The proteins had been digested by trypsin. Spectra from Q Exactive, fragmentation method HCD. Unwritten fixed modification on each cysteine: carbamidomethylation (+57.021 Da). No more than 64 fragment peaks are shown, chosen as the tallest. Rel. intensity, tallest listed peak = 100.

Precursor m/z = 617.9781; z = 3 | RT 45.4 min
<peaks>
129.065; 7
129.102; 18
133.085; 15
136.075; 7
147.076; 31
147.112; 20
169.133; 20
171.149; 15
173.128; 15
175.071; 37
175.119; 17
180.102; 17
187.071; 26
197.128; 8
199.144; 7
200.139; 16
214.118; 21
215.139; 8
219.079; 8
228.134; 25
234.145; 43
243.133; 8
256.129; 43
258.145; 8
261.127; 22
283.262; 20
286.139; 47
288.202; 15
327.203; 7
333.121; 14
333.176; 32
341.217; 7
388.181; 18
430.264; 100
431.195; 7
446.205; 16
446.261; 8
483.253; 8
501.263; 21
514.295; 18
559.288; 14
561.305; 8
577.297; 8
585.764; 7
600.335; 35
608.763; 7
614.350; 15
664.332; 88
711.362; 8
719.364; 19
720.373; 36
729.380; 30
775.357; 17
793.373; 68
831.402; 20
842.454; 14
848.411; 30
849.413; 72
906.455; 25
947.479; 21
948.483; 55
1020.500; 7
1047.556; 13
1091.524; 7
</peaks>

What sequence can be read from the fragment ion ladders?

The neutral mass calculated from the precursor m/z 617.9781 and charge 3+ is 1850.912 Da.

The y series goes from the C-terminus, and its starting value is water plus a proton (19.018):
y1 147.112: +128.094 = K
y2 234.145: +87.033 = S
y4 430.264: +196.119 = a gap (could be P + V, in either order)
y5 577.297: +147.033 = M(+15.99)
y6 664.332: +87.035 = S
y7 793.373: +129.041 = E
y8 906.455: +113.082 = L/I
y9 1020.500: +114.045 = N
y10 1091.524: +71.024 = A
MH+ exceeds the last y ion by 760.40, corresponding to residues left unassigned

b ions, from the N-terminus, starting at a proton (1.007):
b2 175.071: +174.064 = a mass that would fit S + S
b4 388.181: +213.110 = a gap (could be G + R, or N + V, in either order)
b5 501.263: +113.082 = L/I
b6 614.350: +113.087 = L/I

The complement of y 1091.524 lies 147.05 from b 614.350: M(+15.99)

These steps get as far as {174.064}{213.110}LLM(+15.99)ANLESM(+15.99){196.119}SK, leaving the gaps open. Each L may be isoleucine.

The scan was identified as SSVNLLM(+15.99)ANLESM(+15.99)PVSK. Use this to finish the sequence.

Gap 174.064 -> SS (174.064)
Gap 213.110 -> VN (213.111)
Gap 196.119 -> PV (196.121)
The whole peptide comes to 1850.912 Da, against 1850.912 measured.

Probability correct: 0.99
Peak annotations: 430.264: y4+, 664.332: y6+, 793.373: y7+, 256.129: b3-H2O+, 234.145: y2+, 175.071: b2+, 600.335: y6-CH4SO+, 147.076: a2+, 729.380: y7-CH4SO+, 906.455: y8+, 501.263: b5+, 147.112: y1+, 129.102: y1-H2O+, 388.181: b4+, 775.357: y7-H2O+, 446.205: int(LM(+15.99)AN), 614.350: b6+, 559.288: y5-H2O+, 842.454: y8-CH4SO+, 333.121: int(M(+15.99)AN), 577.297: y5+, 483.253: b5-H2O+, 1020.500: y9+, 341.217: int(NLL), 327.203: int(VNL), 431.195: int(SM(+15.99)PV), 1091.524: y10+
Likely interfering peptide: ADVVESWIGEK [z=2] - 187.071: b2+, 286.139: b3+, 333.176: y3+, 446.261: y4+, 848.411: y7+, 947.479: y8+